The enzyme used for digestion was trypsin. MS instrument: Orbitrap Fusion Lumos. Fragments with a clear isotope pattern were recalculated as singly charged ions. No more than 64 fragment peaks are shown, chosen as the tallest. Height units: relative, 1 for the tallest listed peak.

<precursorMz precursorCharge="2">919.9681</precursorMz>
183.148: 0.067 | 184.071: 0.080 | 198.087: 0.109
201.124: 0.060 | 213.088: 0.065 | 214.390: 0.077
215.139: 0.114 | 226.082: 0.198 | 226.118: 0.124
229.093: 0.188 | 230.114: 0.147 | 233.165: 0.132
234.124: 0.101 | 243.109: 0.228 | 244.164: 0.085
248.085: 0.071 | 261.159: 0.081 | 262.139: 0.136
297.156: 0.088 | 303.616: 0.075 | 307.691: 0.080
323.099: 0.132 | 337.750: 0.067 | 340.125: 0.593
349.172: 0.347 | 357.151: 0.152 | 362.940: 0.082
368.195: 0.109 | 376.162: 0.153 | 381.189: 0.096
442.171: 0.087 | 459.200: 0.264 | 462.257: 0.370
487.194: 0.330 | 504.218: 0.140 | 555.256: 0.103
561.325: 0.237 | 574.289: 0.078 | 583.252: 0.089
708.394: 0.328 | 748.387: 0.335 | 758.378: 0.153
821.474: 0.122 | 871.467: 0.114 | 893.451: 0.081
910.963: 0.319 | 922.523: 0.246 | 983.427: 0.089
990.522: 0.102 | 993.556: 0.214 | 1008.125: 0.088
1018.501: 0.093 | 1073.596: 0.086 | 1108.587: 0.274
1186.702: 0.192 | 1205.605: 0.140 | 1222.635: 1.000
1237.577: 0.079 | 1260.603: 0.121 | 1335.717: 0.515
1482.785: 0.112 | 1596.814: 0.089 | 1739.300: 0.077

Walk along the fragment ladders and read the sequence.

In neutral form, the 2+ precursor at m/z 919.9681 has a mass of 1837.922 Da.

y ladder (C-terminus first), start = water + proton (19.018):
y2 262.139: +243.121 = tentatively D + K, or R + S, order unknown
y3 349.172: +87.033 = S
y4 462.257: +113.085 = L/I
y5 561.325: +99.068 = V
y6 708.394: +147.069 = F
y7 821.474: +113.080 = L/I
y8 922.523: +101.049 = T
y9 993.556: +71.033 = A
y10 1108.587: +115.031 = D
y11 1222.635: +114.048 = N
y12 1335.717: +113.082 = L/I
y13 1482.785: +147.068 = F
y14 1596.814: +114.029 = N
The whole peptide (MH+) lies 242.11 above the last y ion, matching tentatively E + L/I, or N + Q, order unknown

b series, N-terminal end first, starting from the mass of a proton (1.007):
b2 243.109: +242.102 = tentatively N + Q, order unknown
b3 357.151: +114.042 = N
b4 504.218: +147.067 = F

From these steps alone: {242.102}NFLNDATLFVLS{243.121}. L = Leu or Ile.

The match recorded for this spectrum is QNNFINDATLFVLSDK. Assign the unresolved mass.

The gap of 242.102 is QN, calculated 242.102.
The gap of 243.121 is DK, calculated 243.122.
Peptide mass: 1837.921 Da (calculated).

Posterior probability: 0.99
What each peak is: 201.124 = LS internal, 215.139 = TL internal, 226.082 = b(2)-NH3, 229.093 = NN internal, 233.165 = FI-CO internal, 243.109 = b(2), 261.159 = FI internal, 262.139 = y(2), 340.125 = b(3)-NH3, 349.172 = y(3), 357.151 = b(3), 376.162 = NNF internal, 462.257 = y(4), 487.194 = b(4)-NH3, 504.218 = b(4), 561.325 = y(5), 708.394 = y(6), 821.474 = y(7), 910.963 = precursor-H2O++, 922.523 = y(8), 993.556 = y(9), 1108.587 = y(10), 1205.605 = y(11)-NH3, 1222.635 = y(11), 1260.603 = b(11)-H2O, 1335.717 = y(12), 1482.785 = y(13), 1596.814 = y(14)